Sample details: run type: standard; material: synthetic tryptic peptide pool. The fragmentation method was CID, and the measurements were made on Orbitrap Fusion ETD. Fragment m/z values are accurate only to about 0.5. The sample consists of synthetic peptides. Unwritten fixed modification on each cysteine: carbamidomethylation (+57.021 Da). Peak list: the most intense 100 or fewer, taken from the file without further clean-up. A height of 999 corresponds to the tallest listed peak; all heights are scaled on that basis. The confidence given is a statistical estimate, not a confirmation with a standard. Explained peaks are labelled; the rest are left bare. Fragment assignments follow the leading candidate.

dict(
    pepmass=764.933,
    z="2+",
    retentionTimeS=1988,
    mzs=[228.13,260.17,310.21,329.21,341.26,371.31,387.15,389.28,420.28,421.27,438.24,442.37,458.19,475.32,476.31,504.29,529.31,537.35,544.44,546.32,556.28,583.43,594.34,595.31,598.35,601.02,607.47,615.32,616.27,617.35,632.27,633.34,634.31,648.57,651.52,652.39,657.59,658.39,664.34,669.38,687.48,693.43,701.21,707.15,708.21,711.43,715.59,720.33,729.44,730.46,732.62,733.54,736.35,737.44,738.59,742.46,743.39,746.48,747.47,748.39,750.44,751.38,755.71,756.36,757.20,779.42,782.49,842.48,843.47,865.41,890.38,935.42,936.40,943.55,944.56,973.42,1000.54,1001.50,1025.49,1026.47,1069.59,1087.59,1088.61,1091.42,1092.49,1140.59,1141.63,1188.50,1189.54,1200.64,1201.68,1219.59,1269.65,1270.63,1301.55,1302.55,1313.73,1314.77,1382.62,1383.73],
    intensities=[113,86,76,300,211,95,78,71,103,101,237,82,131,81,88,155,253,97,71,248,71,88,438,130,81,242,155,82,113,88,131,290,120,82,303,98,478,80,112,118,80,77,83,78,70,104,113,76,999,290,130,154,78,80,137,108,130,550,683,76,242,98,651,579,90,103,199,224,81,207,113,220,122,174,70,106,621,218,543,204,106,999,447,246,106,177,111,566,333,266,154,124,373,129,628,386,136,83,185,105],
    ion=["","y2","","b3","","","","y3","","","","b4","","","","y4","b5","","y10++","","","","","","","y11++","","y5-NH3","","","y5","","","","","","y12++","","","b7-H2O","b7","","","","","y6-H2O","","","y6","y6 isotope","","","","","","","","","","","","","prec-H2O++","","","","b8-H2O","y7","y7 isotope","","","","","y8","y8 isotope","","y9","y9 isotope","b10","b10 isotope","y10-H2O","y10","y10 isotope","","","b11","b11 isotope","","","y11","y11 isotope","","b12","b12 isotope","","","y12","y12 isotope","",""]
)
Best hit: SQLLSGTLPKDELK (99%)
Modified residues: none | Formula: C67H117N17O23 | Precursor neutral mass: 1527.851 Da | Residues the ladder does not order: S1-Q2, L13-K14